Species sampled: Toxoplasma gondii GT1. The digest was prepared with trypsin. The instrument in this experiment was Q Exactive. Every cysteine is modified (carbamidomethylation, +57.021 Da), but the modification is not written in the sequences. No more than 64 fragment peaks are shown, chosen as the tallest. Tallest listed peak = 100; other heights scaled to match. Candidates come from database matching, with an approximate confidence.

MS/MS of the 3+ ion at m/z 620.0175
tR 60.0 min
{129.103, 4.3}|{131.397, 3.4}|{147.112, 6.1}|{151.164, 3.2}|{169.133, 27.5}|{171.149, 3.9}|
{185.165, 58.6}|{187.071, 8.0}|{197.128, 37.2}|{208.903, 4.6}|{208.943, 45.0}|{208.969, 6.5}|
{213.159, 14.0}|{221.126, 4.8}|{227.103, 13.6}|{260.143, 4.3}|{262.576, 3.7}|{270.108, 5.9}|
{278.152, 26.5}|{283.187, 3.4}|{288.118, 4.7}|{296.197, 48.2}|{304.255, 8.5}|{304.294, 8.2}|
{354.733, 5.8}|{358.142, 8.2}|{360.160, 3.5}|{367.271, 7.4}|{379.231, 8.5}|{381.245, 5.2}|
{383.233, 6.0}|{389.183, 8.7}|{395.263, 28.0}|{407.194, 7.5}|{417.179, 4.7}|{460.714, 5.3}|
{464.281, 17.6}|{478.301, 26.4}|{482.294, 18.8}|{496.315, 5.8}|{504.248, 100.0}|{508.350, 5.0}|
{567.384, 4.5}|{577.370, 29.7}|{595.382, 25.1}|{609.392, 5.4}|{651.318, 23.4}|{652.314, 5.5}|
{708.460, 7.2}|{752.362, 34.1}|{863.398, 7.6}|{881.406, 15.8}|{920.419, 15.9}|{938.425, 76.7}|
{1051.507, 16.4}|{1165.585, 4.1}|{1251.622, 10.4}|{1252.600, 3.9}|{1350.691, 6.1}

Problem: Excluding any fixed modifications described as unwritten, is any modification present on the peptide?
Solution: No, none.

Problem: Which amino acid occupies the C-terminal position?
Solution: Lysine, written K.

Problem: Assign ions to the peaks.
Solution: y1 at 147.112 | y2 at 278.152 | y3 at 407.194 | y4 at 504.248 | y5 at 651.318 | y6 at 752.362 | y7 at 881.406 | y8 at 938.425 | y9 at 1051.507 | y11 at 1251.622 | y12 at 1350.691 | b2 at 213.159 | b5 at 508.350 | y1-H2O at 129.103 | y2-H2O at 260.143 | y3-H2O at 389.183 | y7-H2O at 863.398 | y8-H2O at 920.419 | y8-H2O(2+) at 460.714 | a2 at 185.165 | int(VP-CO) at 169.133 | int(GE) at 187.071 | int(VP) at 197.128 | int(PE) at 227.103 | int(GET-H2O) at 270.108 | int(GET) at 288.118 | int(VPV) at 296.197 | int(PEM) at 358.142 | int(VPVV) at 395.263 | int(PVVVS) at 482.294 | int(PVVVSL) at 595.382

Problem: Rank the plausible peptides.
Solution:
1. LVPVVVSLLGETFPEMK, almost certain